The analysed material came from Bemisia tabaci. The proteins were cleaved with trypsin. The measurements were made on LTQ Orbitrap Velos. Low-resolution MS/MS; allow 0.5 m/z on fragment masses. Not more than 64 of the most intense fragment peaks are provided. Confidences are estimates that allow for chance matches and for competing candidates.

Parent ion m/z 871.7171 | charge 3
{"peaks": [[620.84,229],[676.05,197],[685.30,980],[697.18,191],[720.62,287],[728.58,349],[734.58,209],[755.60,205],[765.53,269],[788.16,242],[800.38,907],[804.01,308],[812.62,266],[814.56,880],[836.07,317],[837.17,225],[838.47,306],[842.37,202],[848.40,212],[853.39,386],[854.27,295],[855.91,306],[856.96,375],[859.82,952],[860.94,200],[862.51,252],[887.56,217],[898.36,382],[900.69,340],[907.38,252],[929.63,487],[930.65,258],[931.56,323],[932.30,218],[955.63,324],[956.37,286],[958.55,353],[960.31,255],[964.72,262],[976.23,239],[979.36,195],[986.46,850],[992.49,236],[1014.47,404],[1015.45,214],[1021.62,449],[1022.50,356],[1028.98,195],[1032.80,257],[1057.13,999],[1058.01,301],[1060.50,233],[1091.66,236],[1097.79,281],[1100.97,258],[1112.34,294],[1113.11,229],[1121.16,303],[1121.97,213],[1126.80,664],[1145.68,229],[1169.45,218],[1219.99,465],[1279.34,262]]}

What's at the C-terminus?
That is arginine (R).

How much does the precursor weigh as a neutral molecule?
2612.129 Da [(m/z − 1.00728) × 3].

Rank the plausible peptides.
[-17.0265]-QGDEPEDFKSYFNSWDPNLWR (confidence 0.99)

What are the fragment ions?
- 685.30: y5
- 800.38: y6
- 986.46: y7
- 856.96: y13++
- 620.84: y14+++
- 1100.97: y17++
- 734.58: y17+++
- 1279.34: b11
- 814.56: b14++
- 907.38: b15++
- 964.72: b16++
- 1126.80: b19++
- 1219.99: b20++
- 1169.45: y9-H2O

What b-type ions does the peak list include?
b11, b14, b15, b16, b19 and b20.

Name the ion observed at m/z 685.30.
m/z: 685.30 | Ion: y5 | Description: the last 5 residues (PNLWR), charge 1+